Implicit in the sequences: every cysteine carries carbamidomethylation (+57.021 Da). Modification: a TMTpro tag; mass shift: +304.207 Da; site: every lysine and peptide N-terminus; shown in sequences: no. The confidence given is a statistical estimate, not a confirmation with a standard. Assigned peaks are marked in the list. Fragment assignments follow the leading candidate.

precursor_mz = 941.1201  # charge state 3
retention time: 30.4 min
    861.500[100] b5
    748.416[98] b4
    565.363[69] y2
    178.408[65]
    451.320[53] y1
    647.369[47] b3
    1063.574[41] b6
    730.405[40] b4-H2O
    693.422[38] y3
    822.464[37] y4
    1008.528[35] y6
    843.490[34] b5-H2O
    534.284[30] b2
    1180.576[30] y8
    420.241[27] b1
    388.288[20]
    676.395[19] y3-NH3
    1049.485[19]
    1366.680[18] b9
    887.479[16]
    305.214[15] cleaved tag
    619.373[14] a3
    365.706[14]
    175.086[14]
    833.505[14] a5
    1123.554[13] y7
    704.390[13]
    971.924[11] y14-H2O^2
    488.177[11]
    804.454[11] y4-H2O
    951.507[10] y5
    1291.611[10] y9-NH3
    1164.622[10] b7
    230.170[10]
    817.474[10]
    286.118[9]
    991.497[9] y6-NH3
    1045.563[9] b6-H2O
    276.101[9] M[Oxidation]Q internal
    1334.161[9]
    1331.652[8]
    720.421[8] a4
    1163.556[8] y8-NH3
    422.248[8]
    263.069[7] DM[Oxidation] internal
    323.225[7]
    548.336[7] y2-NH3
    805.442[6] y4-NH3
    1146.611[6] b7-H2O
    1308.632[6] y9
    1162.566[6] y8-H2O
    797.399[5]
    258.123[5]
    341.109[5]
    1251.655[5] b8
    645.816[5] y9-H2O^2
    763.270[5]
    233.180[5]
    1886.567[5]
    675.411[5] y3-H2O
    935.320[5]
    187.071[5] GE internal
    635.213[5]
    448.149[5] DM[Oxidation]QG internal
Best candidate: DNLTLW[Oxidation]TSDM[Oxidation]QGDGEEQNK (probable, 90%)
Mods: oxidation on W6 and oxidation on M10
Elemental formula: C105[13C]14H187N27[15N]4O45S
Mass error: +0.6 ppm
Explained intensity: 77%
Cleavages seen: 18 of 18
Species: Homo sapiens
Measured neutral mass: 2820.338 Da
Order not fixed by the main ion series: none

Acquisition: The biological source of the sample is Homo sapiens. Experimental condition: strain: HCT116; material: cell lysate; extract: soluble fraction after 48-58 °C heat gradient; multiplexed treatments: water control, O-acetyl-ADP-ribose, ADP-ribose, nicotinamide, NAD, AMP (1 mM each). The enzyme used for digestion was trypsin. Fragmentation: HCD; instrument: Orbitrap Fusion Lumos.